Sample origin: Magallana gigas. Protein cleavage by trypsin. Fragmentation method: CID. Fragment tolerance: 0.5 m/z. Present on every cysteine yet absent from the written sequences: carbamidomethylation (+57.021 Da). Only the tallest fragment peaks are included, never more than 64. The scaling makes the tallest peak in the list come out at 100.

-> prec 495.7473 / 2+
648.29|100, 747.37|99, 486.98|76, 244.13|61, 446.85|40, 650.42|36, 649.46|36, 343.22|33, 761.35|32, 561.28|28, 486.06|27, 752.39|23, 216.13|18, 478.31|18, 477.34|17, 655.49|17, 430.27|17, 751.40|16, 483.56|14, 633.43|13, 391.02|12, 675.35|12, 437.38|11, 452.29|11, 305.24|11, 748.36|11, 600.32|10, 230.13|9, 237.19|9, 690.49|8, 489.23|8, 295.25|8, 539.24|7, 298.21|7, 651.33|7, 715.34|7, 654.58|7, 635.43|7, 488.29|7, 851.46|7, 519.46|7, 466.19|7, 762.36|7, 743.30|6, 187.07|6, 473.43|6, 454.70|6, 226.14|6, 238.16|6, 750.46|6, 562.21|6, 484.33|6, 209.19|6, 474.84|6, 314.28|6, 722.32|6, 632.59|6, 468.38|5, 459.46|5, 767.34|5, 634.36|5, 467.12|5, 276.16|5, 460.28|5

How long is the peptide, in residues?
A total of 9 residues.

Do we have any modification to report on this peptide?
Modifications to report: none.

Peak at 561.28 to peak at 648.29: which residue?
They sit 87.01 apart, and that matches serine (S) (residue mass 87.03).

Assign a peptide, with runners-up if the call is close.
GWVSGIDEK
Confidence in the match: secure, 99%
Alternatives: none found

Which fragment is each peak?
648.29  y6
747.37  y7
486.98  parent-H2O++
244.13  b2
649.46  y6 13C
343.22  b3
561.28  y5
216.13  a2
430.27  b4
748.36  y7 13C
600.32  b6
715.34  b7
226.14  b2-H2O
562.21  y5 13C
276.16  y2

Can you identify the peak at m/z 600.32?
Ion: b6. m/z: 600.32. Corresponds to the first 6 residues (GWVSGI), charge 1+.

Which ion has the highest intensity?
The annotation at m/z 648.29 is y6, which stands for the last 6 residues (SGIDEK), charge 1+.

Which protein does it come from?
C2 domain-containing protein (A0A8W8J0S9), residues 1898 to 1906 (shared; other genes: 7).

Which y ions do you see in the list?
y2, y5, y6 and y7.